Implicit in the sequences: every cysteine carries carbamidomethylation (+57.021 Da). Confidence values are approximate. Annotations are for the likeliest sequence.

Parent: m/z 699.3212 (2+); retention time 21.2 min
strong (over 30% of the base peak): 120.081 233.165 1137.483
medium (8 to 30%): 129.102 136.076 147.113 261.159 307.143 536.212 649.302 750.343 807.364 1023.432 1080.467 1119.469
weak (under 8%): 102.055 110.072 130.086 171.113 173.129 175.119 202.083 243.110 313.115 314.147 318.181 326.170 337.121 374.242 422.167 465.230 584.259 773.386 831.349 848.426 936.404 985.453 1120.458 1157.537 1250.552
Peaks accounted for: y1 147.113, y2 307.143, y3 422.167, y4 536.212, y5 649.302, y6 750.343, y7 807.364, y8 936.404, y9 1023.432, y10 1080.467, y11 1137.483, y12 1250.552, b2 261.159, b3 318.181, y1-H2O 129.102, y1-NH3 130.086, y11-H2O 1119.469, y11-NH3 1120.458, a2 233.165, internal LG 171.113, internal GGS 202.083, immonium E 102.055, immonium F 120.081
Leading candidate: FLGGSEGTLNDCK
P(correct): 0.99
Modifications: only the fixed ones
Precursor error: -1.0 ppm
Matched intensity: 87%
Bonds covered: 12 of 12
Protein: E3 ubiquitin-protein ligase UHRF2 (UHRF2, Q96PU4)
Observed mass: 1396.628 Da
Residues the ladder does not order: none

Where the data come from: The biological source of the sample is Homo sapiens. Sample conditions: run type: fraction series; strain: Hep3B; material: cells; health: hepatocellular carcinoma; method: Q Exactive, data-dependent LC-MS/MS; fraction: fraction 3. Fragmentation type: HCD.